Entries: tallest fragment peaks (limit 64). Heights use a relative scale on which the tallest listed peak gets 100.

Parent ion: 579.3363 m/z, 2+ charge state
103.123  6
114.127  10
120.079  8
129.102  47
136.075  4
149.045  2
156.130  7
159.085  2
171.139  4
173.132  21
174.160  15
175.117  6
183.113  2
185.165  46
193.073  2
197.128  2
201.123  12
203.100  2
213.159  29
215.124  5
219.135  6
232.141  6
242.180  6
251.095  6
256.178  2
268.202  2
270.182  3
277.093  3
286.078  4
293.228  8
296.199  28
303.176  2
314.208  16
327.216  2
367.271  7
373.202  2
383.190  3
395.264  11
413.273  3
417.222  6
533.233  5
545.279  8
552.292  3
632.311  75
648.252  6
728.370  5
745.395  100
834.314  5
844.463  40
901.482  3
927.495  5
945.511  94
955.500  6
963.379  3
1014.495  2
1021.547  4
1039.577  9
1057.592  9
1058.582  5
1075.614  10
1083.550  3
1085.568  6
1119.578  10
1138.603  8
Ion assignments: y1 175.12, y2 303.18, y3 417.22, y4 545.28, y5 632.31, y6 745.40, y6²⁺ 373.20, y7 844.46, y8 945.51, y9 1058.58, b2 213.16, b3 314.21, b4 413.27, y6-NH3 728.37, y8-H2O 927.50, b3-H2O 296.20, b4-H2O 395.26, a2 185.17, int TV-H2O 183.11, int TV 201.12
Sequence: VLTVISQNQR (very strong)
PTMs: none
Formula: C49H88N16O16
Theoretical neutral mass: 1156.6564 Da
Precursor mass error: +1.4 ppm
Intensity explained: 63%
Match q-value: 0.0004

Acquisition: Digest: trypsin.